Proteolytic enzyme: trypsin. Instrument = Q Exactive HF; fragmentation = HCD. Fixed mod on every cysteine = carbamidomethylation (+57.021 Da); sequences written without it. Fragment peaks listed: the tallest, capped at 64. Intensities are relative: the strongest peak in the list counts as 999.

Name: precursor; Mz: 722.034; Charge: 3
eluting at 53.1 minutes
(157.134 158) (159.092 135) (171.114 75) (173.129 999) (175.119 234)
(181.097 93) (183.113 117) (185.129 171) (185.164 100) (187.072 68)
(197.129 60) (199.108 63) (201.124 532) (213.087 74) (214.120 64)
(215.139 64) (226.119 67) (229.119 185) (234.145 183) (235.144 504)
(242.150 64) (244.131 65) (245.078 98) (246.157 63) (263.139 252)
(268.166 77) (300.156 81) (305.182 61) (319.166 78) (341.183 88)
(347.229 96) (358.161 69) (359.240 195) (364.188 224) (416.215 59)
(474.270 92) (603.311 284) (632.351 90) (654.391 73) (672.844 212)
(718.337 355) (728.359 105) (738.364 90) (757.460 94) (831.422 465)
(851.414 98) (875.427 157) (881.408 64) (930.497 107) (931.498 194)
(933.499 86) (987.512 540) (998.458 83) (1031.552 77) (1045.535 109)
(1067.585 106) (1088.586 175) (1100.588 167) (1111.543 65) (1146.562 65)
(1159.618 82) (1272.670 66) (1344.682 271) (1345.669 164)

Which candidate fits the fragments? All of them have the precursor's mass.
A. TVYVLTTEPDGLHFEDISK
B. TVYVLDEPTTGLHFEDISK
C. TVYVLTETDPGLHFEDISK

Option: B; peptide: TVYVLDEPTTGLHFEDISK.

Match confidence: 99%
Peak annotations:
| m/z | ion |
|---|---|
| 234.15 | y2 |
| 347.23 | y3 |
| 738.36 | y6 |
| 875.43 | y7 |
| 1045.54 | y9 |
| 1344.68 | y12 |
| 672.84 | y12 2+ |
| 851.41 | y15 2+ |
| 201.12 | b2 |
| 364.19 | b3 |
| 728.36 | y13-H2O 2+ |
| 183.11 | b2-H2O |
| 173.13 | a2 |
| 300.16 | internal-PTT |
| 358.16 | internal-LDE |